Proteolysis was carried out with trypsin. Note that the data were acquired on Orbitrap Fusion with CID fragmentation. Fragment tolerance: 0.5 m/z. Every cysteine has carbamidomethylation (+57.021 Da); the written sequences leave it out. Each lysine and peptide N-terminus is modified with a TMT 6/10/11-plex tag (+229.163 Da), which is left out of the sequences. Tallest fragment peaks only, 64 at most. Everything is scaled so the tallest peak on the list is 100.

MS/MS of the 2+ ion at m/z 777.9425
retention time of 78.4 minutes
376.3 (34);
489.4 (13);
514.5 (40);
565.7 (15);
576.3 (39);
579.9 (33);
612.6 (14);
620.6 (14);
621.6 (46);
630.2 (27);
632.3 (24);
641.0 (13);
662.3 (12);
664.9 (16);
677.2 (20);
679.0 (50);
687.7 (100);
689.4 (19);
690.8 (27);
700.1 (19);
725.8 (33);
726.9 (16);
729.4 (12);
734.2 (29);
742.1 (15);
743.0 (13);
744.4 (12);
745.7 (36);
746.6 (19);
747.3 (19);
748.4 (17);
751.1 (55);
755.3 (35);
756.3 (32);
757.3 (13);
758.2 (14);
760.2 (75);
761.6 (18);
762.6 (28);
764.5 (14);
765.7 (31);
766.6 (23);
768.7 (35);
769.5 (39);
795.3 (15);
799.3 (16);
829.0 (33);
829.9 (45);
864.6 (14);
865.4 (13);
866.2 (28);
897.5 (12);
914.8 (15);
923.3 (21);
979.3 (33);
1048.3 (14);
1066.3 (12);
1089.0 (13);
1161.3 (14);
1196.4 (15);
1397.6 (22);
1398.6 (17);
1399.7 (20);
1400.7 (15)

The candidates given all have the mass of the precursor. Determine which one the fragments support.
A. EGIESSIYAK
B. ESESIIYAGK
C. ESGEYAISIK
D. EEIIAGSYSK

C

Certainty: very strong
Assignments:
| m/z | ion |
|---|---|
| 376.3 | y1 |
| 489.4 | y2 |
| 576.3 | y3 |
| 632.3 | b4 |
| 689.4 | y4 |
| 760.2 | y5 |
| 768.7 | prec-H2O^2 |
| 795.3 | b5 |
| 866.2 | b6 |
| 923.3 | y6 |
| 979.3 | b7 |
| 1048.3 | b8-H2O |
| 1066.3 | b8 |
| 1196.4 | y9 |